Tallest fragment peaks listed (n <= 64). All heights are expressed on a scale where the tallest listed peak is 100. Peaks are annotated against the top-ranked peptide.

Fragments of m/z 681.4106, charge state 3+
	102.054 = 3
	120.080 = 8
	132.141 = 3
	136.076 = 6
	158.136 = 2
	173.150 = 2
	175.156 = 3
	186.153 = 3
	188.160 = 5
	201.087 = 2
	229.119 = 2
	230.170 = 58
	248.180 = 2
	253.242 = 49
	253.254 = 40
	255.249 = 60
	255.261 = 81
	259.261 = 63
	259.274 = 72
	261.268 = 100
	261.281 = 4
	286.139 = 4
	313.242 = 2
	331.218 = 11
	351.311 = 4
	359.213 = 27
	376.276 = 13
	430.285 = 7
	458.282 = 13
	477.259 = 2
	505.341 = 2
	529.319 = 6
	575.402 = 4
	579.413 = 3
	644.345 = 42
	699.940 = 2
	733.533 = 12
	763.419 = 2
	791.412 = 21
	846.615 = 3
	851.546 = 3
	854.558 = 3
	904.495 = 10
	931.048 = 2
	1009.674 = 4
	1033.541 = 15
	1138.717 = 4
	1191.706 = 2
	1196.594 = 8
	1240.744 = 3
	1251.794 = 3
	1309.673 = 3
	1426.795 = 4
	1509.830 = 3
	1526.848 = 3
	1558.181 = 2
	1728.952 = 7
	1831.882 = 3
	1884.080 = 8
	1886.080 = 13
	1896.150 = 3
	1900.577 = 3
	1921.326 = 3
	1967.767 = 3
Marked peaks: 102.05 immonium E, 120.08 immonium F, 136.08 immonium Y, 230.17 whole tag, 286.14 int VAD, 331.22 a1, 359.21 b1, 376.28 y1, 430.29 a2, 458.28 b2, 505.34 y4 2+, 529.32 b3, 644.35 b4, 699.94 y7 2+, 733.53 y2, 763.42 a5, 791.41 b5, 846.62 y3, 904.50 b6, 1009.67 y4, 1033.54 b7, 1138.72 y5, 1196.59 b8, 1251.79 y6, 1309.67 b9
Possible peptides:
1. [TMT6plex]-EVADFLEYLK[TMT6plex]K[TMT6plex] [99%]
Modifications: a TMT 6/10/11-plex tag on the N-terminus, a TMT 6/10/11-plex tag on K10 and a TMT 6/10/11-plex tag on K11; Calculated monoisotopic mass: 2041.2068 Da; Mass error: +1.5 ppm; Bonds covered: 10 of 10

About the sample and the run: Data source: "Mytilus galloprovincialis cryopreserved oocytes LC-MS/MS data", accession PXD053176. This one is from Mytilus galloprovincialis. Conditions of this sample: material: oocytes; multiplexed conditions: seawater control, DMSO 1.5 M, ethylene glycol 1.5 M, each cryoprotectant with flash freezing or monitored slow freezing; fraction: 6. Cleavage enzyme: trypsin. The instrument in this experiment was LTQ Orbitrap Elite.